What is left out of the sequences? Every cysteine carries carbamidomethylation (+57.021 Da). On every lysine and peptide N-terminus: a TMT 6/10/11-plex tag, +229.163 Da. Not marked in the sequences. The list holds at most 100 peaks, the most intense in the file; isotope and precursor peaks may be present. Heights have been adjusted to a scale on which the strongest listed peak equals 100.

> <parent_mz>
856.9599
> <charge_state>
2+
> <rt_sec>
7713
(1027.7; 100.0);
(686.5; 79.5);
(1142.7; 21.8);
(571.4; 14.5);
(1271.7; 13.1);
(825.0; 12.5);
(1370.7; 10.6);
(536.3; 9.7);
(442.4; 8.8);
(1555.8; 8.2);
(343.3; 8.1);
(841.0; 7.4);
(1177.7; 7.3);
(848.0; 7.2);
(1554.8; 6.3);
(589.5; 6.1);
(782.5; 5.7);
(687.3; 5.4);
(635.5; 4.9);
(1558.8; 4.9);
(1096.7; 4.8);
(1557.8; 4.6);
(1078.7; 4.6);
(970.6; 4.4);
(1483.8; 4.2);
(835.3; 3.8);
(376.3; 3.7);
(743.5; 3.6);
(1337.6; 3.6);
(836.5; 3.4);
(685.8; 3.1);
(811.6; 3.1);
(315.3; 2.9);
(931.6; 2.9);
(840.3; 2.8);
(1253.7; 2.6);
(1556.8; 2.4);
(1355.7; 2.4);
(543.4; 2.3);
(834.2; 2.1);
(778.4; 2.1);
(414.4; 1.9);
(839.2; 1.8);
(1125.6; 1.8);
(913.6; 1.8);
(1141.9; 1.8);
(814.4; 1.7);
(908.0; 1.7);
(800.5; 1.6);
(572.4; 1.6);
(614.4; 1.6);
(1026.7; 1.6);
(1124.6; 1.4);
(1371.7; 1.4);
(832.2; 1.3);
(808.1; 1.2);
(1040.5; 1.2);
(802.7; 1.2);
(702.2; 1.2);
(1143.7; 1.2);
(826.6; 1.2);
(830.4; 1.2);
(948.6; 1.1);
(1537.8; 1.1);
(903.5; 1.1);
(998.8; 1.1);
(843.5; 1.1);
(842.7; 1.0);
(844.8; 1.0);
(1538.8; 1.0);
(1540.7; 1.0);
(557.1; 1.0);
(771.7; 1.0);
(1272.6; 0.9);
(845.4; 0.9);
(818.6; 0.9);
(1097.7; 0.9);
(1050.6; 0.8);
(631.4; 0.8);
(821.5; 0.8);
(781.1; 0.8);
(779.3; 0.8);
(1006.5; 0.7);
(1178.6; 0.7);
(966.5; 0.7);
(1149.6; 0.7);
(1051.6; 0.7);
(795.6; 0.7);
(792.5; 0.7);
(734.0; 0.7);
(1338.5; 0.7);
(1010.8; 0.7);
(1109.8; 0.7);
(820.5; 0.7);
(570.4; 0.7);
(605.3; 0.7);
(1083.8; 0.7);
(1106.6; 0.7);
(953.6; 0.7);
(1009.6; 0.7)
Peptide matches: {"LVEN(deam)GGMFVCK": 0.99}
Modified residues: deamidation on N4 | Monoisotopic mass: 1711.9043 Da | Error: +0.6 ppm | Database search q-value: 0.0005 | Protein: Transcription elongation factor SPT5 (SUPT5H, O00267) | Position in protein: 629-639 | Precursor neutral mass: 1711.905 Da
Explained peaks:
315.3 a1
343.3 b1
376.3 y1
442.4 b2
536.3 y2
543.4 a3
571.4 b3
572.4 b3 13C
635.5 y3
686.5 b4
687.3 b4 13C
743.5 b5
848.0 precursor-H2O 2+
931.6 b7
970.6 y6
1027.7 y7
1078.7 b8
1142.7 y8
1143.7 y8 13C
1177.7 b9
1178.6 b9 13C
1253.7 y9-H2O
1271.7 y9
1272.6 y9 13C
1337.6 b10
1338.5 b10 13C
1370.7 y10
1371.7 y10 13C

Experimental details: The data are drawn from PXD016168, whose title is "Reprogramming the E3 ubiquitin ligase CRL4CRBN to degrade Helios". The sample is from Homo sapiens. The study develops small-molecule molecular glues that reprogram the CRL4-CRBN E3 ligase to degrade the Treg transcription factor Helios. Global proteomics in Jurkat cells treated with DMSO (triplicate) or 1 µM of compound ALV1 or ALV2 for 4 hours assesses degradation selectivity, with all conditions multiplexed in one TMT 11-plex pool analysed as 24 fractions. Sample details: run type: fraction series; strain: Jurkat; material: cells; health: T-cell acute lymphoblastic leukemia cell line; time: 4 hours; tmt channels: vehicle (DMSO) x3, ALV1 1 µM, ALV2 1 µM; fraction: 15. Enzyme: trypsin. The mass spectrometer used was Orbitrap Fusion Lumos, with CID as the fragmentation method. Fragment masses are of low resolution, good to about 0.5 m/z.